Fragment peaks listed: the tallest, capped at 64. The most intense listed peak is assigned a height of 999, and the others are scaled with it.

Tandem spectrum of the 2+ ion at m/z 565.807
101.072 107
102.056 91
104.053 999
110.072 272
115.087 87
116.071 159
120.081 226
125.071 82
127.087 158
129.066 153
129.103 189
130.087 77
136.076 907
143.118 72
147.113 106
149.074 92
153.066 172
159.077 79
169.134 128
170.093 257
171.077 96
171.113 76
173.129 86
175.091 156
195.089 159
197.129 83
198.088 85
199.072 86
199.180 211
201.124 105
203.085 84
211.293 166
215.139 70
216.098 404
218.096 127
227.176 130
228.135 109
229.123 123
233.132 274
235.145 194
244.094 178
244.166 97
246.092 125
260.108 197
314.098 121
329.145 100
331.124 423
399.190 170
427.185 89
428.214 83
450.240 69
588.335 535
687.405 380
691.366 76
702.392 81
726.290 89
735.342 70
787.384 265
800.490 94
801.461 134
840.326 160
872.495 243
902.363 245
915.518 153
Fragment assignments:
m/z 147.113: y1+ +K
m/z 588.335: y5+
m/z 687.405: y6+ +V
m/z 201.124: b2+ +TV
m/z 129.103: y1-H2O+
m/z 130.087: y1-NH3+
m/z 427.185: b4-NH3+
m/z 173.129: a2+
m/z 101.072: imm Q
m/z 102.056: imm E
Top hit: TVENVQE(me)AVK
Certainty: very low
Precursor neutral mass: 1129.599 Da

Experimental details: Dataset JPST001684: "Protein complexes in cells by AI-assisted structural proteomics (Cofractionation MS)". Taxonomy: Bacillus subtilis subsp. subtilis str. 168. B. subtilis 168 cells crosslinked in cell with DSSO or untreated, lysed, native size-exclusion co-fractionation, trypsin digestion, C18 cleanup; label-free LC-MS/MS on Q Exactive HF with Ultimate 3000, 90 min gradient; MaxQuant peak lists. Conditions of this sample: strain: 168. The protease here was trypsin.